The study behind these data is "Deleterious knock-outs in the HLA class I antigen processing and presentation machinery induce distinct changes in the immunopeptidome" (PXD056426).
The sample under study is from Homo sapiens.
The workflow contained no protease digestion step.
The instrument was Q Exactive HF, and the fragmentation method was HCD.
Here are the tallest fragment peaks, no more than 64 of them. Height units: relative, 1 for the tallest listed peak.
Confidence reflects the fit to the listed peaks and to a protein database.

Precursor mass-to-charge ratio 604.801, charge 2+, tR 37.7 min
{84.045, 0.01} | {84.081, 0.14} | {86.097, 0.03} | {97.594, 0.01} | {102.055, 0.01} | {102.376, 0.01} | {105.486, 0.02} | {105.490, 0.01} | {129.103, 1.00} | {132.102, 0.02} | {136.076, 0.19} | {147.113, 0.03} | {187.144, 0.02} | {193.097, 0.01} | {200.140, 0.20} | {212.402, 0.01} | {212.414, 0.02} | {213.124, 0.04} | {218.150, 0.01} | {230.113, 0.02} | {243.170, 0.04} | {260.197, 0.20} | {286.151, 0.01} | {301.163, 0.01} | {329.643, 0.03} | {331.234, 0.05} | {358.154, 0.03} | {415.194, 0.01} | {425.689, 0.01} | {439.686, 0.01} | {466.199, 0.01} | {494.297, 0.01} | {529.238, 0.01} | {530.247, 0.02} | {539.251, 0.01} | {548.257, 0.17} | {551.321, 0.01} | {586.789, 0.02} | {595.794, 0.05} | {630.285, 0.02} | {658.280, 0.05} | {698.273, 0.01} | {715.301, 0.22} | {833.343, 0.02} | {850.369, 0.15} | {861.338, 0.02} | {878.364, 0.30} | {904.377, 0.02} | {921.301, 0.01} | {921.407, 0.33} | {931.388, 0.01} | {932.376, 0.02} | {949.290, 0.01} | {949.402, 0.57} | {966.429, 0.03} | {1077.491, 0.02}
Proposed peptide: REENEGYAKL
Probability correct: 0.99
Elemental formula: C51H81N15O19
Calculated mass: 1207.5833 Da
Share of listed intensity explained: 66%
Bonds covered: 8 of 9
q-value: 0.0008
Species: Homo sapiens
Observed mass: 1207.587 Da
Identified fragments:
* 84.045 = immonium E-H2O
* 84.081 = immonium K-NH3
* 86.097 = immonium L/I
* 102.055 = immonium E
* 132.102 = y1
* 136.076 = immonium Y
* 200.140 = internal AK
* 243.170 = y2-NH3
* 260.197 = y2
* 286.151 = b2
* 329.643 = b5 2+
* 331.234 = y3
* 358.154 = b6 2+
* 415.194 = b3
* 439.686 = b7 2+
* 466.199 = b8-H2O 2+
* 494.297 = y4
* 529.238 = b4
* 530.247 = b9-H2O 2+
* 539.251 = b9 2+
* 551.321 = y5
* 595.794 = parent-H2O 2+
* 630.285 = a5
* 658.280 = b5
* 698.273 = b6-NH3
* 715.301 = b6
* 850.369 = a7
* 861.338 = b7-NH3
* 878.364 = b7
* 921.407 = a8
* 931.388 = b8-H2O
* 932.376 = b8-NH3
* 949.402 = b8
* 1077.491 = b9